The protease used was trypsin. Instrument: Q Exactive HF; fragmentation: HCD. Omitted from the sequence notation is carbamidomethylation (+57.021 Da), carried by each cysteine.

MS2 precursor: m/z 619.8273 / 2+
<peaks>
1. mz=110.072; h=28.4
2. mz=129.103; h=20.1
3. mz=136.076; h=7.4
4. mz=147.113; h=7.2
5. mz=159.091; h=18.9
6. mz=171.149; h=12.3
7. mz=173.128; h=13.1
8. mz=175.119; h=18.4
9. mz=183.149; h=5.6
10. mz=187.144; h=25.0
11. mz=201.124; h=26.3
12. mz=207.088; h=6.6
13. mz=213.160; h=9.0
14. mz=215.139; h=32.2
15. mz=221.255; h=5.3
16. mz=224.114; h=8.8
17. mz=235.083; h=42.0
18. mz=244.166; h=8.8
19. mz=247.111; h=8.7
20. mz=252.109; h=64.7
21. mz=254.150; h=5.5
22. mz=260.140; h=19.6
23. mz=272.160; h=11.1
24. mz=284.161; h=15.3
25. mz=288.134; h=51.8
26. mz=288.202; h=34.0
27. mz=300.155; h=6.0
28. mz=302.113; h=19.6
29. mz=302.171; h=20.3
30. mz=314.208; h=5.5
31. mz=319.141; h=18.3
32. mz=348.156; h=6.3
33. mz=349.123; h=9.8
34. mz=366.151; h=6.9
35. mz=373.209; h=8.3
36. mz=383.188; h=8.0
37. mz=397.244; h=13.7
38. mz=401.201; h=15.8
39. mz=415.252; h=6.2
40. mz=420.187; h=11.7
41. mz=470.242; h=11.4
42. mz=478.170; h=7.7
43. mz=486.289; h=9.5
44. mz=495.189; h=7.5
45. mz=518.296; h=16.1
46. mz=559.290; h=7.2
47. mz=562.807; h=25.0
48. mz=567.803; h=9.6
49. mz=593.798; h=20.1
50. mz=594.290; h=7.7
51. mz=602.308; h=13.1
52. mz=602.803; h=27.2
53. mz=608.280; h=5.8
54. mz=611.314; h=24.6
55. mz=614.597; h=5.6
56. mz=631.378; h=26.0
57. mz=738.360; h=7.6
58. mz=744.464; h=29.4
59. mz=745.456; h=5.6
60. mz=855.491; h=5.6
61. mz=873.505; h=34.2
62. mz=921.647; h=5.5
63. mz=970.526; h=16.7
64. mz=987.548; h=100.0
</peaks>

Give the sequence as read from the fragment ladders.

A neutral mass of 1237.640 Da follows from the precursor at m/z 619.8273 with charge 2+.

The y ions, taken from the C-terminus, build up from water plus a proton (19.018):
y1 175.119: +156.101 = R
y2 288.202: +113.083 = L/I
y4 518.296: +230.094 = a gap consistent with E + T, or M + V
y5 631.378: +113.082 = L/I
y6 744.464: +113.086 = L/I
y7 873.505: +129.041 = E
y8 987.548: +114.043 = N
From the last y ion to the intact peptide (MH+): 251.10 = a gap consistent with H + N

b-ion ladder, read starting at the N-terminus, from a single proton (1.007):
b2 252.109: +251.102 = a gap consistent with H + N
b3 366.151: +114.042 = N
b5 608.280: +242.129 = a gap consistent with E + L/I, or K + N

That gives [251.102]NELL[230.094]LR; these steps do not settle the rest. Read L as L or I.

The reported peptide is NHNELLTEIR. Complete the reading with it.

Gap 251.102 -> NH (251.102)
Gap 230.094 -> TE (230.090)
Calculated mass 1237.641 Da; observed 1237.640 Da.

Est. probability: 99%
Identified fragments:
110.072: imm(H)
175.119: y1
187.144: int. LT-CO
215.139: int. LT
224.114: a2
235.083: b2-NH3
252.109: b2
288.202: y2
349.123: b3-NH3
366.151: b3
478.170: b4-NH3
518.296: y4
562.807: y9 2+
608.280: b5
611.314: precursor-NH3 2+
631.378: y5
744.464: y6
855.491: y7-H2O
873.505: y7
970.526: y8-NH3
987.548: y8